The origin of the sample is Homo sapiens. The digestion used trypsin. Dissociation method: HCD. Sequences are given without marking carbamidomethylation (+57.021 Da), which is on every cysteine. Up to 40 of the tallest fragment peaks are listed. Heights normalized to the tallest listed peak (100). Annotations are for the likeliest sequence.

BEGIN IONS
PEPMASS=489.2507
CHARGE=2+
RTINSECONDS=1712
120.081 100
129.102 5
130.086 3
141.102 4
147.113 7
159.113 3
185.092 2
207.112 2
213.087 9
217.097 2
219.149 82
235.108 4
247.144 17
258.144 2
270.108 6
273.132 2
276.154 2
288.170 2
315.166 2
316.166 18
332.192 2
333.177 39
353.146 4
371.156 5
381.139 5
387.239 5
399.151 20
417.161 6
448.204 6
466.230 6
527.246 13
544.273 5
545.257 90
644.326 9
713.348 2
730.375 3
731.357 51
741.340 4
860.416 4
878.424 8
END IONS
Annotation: y1 = 147.113; y2 = 276.154; y3 = 333.177; y4 = 448.204; y5 = 545.257; y5++ = 273.132; y6 = 644.326; y7 = 731.357; y8 = 878.424; b2 = 247.144; y1-H2O = 129.102; y1-NH3 = 130.086; y2-H2O = 258.144; y3-H2O = 315.166; y5-H2O = 527.246; y7-H2O = 713.348; y8-H2O = 860.416; b3-H2O = 316.166; a2 = 219.149; internal PD-CO = 185.092; internal FS-CO = 207.112; internal PD = 213.087; internal FS-H2O = 217.097; internal FS = 235.108; internal PDG = 270.108; internal PDGQ[Deamidated] = 399.151; immonium F = 120.081
Sequences that fit:
1) VFSVPDGQ[Deamidated]K (very high)
Chemical formula: C44H68N10O15
Theoretical neutral mass: 976.4866 Da
Mass error: +0.3 ppm
Protein match: WD repeat domain phosphoinositide-interacting protein 1 (WIPI1, Q5MNZ9)
Taxon: Homo sapiens
Residues the ladder does not order: none